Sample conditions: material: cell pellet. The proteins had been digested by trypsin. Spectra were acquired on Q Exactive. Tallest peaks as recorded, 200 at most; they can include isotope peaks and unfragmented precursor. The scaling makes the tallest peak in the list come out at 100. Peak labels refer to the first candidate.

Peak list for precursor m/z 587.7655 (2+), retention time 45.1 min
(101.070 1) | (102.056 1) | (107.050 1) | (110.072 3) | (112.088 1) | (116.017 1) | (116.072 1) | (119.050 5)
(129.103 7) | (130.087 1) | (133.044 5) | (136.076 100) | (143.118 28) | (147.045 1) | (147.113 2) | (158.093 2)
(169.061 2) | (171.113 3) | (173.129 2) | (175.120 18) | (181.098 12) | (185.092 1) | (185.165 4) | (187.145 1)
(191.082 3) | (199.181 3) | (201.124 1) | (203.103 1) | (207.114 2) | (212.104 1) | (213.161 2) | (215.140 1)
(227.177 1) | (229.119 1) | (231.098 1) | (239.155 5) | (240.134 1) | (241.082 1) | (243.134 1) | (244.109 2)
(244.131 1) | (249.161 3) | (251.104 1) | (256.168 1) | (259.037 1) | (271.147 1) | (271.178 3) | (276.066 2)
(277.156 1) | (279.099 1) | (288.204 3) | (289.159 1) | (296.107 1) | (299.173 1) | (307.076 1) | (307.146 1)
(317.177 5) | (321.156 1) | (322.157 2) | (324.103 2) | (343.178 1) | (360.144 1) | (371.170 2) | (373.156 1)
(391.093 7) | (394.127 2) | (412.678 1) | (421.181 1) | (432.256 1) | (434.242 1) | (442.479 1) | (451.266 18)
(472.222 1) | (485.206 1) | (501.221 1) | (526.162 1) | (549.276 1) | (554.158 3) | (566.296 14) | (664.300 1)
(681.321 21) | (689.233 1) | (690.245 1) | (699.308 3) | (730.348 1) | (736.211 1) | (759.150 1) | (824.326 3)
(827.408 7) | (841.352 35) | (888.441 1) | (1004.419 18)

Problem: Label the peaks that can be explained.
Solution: 175.120 y(1), 288.204 y(2), 451.266 y(3), 566.296 y(4), 681.321 y(5), 841.352 y(6), 421.181 y(6) 2+, 1004.419 y(7), 171.113 b(2), 158.093 y(1)-NH3, 271.178 y(2)-NH3, 434.242 y(3)-NH3, 664.300 y(5)-NH3, 824.326 y(6)-NH3, 143.118 a(2), 249.161 internal LY-CO, 251.104 internal DY-CO, 276.066 internal C[Carbamidomethyl]D, 277.156 internal LY, 279.099 internal DY, 296.107 internal YC[Carbamidomethyl]-CO, 324.103 internal YC[Carbamidomethyl], 391.093 internal C[Carbamidomethyl]DD, 394.127 internal DDY, 554.158 internal YC[Carbamidomethyl]DD, 112.088 immonium R-NH3, 133.044 immonium C(cam), 136.076 immonium Y

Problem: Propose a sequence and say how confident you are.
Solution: GLYC[Carbamidomethyl]DDYLR
Probability: 0.99

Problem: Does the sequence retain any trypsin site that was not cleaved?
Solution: None.

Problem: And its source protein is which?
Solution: Uncharacterized protein (TPHV1_500041, A0A0B7H1W0, Treponema phagedenis), residues 144 to 152; number of other genes with the same peptide: 1.